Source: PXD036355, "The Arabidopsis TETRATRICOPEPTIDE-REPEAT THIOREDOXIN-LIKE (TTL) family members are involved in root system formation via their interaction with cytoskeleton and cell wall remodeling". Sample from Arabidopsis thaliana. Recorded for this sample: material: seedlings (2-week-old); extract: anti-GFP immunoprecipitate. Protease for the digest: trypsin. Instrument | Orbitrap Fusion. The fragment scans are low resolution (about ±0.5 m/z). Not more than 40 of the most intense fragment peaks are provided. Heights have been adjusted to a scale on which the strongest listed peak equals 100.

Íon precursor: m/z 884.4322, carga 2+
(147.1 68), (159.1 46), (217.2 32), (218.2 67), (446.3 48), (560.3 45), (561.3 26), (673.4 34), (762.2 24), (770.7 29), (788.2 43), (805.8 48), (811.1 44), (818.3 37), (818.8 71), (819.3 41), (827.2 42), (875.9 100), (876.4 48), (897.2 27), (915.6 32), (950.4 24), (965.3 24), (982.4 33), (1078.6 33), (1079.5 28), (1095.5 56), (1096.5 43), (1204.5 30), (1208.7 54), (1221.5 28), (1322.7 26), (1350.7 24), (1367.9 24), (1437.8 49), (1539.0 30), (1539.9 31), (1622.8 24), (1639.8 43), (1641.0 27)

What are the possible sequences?
KTGNEC[Carbamidomethyl]YELLNDLAK
Est. probability: 0.99

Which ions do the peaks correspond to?
| m/z | ion |
|---|---|
| 147.1 | y1 |
| 218.2 | y2 |
| 446.3 | y4 |
| 560.3 | y5 |
| 673.4 | y6 |
| 915.6 | y8 |
| 965.3 | b8-NH3 |
| 982.4 | b8 |
| 1078.6 | y9 |
| 1079.5 | y9 iso1 |
| 1095.5 | b9 |
| 1096.5 | b9 iso1 |
| 1208.7 | b10 |
| 1221.5 | y10-NH3 |
| 1322.7 | b11 |
| 1350.7 | y11-NH3 |
| 1437.8 | b12 |
| 1622.8 | y14-NH3 |
| 1639.8 | y14 |